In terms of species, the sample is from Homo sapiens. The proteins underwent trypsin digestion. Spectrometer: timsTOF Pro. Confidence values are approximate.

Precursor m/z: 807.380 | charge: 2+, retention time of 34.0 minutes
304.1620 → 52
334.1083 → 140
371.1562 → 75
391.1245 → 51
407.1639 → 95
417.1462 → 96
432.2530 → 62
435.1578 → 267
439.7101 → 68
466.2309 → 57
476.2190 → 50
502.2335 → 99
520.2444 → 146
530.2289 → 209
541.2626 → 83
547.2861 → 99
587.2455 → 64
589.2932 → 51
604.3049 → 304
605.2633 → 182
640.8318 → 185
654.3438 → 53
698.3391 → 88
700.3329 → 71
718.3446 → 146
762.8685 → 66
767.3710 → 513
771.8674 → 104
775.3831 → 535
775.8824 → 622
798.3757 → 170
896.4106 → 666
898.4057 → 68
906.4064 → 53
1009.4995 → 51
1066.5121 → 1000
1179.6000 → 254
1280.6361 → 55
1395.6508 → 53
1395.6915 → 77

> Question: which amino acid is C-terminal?
That is arginine (R).

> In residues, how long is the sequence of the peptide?
Residues: 14.

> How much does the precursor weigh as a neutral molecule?
1612.745 Da [(m/z − 1.00728) × 2].

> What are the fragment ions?
304.1620 = y2+ +ER, 432.2530 = y3+ +K, 547.2861 = y4+ +D, 604.3049 = y5+ +G, 767.3710 = y6+ +Y, 896.4106 = y7+ +E, 1009.4995 = y8+ +I, 1066.5121 = y9+ +G, 1179.6000 = y10+ +L, 1280.6361 = y11+ +T, 640.8318 = y11++, 1395.6915 = y12+ +D, 698.3391 = y12++, 771.8674 = y13++ +M[Oxidation], 334.1083 = b3+ +AM[Oxidation]D, 435.1578 = b4+ +T, 605.2633 = b6+ +LG, 718.3446 = b7+ +I, 439.7101 = y7-H2O++, 762.8685 = y13-H2O++, 371.1562 = b4-CH4SO+, 417.1462 = b4-H2O+, 530.2289 = b5-H2O+, 541.2626 = b6-CH4SO+, 587.2455 = b6-H2O+, 654.3438 = b7-CH4SO+, 700.3329 = b7-H2O+, 407.1639 = a4+, 775.3831 = p-CH4SO++, 798.3757 = p-H2O++, 775.8824 = p-CH4SO++ isotope

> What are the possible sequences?
AM[Oxidation]DTLGIEYGDKER
Match probability: 99%
Next best: none

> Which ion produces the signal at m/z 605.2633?
The ion observed at m/z 605.2633 is b6+. It represents the first 6 residues (AMDTLG), charge 1+.

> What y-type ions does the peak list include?
y2, y3, y4, y5, y6, y7, y8, y9, y10, y11, y12 and y13.